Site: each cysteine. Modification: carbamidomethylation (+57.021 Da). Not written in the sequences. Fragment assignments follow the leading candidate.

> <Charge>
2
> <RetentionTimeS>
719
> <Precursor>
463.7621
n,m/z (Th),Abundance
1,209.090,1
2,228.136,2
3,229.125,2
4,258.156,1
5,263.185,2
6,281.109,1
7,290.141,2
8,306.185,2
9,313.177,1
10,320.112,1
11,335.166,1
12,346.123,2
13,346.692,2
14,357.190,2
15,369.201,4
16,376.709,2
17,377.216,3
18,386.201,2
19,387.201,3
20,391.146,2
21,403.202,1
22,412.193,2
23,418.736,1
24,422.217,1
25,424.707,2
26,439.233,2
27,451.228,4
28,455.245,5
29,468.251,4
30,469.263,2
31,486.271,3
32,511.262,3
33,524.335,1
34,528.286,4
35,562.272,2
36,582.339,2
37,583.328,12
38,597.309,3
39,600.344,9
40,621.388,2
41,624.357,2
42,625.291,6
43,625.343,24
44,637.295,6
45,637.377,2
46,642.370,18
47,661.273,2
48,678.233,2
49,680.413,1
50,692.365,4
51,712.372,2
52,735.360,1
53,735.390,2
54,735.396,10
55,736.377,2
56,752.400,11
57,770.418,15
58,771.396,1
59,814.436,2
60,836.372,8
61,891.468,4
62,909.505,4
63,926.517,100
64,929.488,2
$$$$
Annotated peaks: 290.141 is y2 | 642.370 is y5 | 770.418 is y6 | 637.377 is b6 | 752.400 is b7 | 376.709 is b7^2 | 528.286 is y4-17 | 624.357 is y5-18 | 625.343 is y5-17 | 313.177 is y5-17^2 | 735.390 is b7-17 | 455.245 is p-17^2 | 926.517 is p | 468.251 is PVRD internal
Rank 1: GVQPVRDR
Match confidence: strong
Competing matches: none
Modified residues: none
Formula: C38H67N15O12
Precursor mass error: +0.3 ppm
Stretches of unproven order: G1-V2, P4-R6

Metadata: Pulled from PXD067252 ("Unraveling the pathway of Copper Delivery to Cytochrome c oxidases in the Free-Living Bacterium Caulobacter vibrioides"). The sample originates from Caulobacter vibrioides NA1000. Sample details: strain: NA1000; material: whole cells. The enzyme used for digestion was trypsin. Data acquired on timsTOF Pro.